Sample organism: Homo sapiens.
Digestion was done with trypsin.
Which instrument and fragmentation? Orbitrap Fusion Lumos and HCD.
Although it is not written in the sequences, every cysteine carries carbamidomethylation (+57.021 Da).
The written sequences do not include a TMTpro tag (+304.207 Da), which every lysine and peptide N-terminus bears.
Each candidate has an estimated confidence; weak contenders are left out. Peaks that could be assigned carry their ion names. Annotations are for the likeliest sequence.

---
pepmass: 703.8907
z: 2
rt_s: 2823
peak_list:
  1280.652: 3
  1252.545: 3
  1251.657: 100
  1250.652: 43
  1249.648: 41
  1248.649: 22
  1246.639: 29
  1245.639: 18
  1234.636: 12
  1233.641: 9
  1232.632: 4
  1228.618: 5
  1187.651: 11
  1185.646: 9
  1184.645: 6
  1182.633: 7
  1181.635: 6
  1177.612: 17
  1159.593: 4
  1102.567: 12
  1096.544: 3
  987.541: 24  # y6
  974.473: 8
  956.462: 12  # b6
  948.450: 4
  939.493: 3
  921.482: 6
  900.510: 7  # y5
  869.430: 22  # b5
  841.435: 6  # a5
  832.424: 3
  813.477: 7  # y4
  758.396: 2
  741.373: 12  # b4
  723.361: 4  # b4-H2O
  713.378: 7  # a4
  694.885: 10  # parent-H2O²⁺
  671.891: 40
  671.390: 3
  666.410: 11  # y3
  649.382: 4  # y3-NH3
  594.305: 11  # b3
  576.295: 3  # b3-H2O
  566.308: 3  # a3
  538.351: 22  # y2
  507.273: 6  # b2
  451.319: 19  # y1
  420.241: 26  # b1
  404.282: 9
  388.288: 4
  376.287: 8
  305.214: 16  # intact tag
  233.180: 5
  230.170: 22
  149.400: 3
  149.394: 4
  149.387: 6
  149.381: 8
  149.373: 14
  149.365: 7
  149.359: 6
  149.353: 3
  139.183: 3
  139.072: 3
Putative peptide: DSSFQSK 99%
Mods: only the fixed ones; Formula: C49[13C]14H101N11[15N]4O20; Error: -2.1 ppm; Matched intensity: 30%; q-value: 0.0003; From protein: DNA polymerase delta catalytic subunit (POLD1, P28340)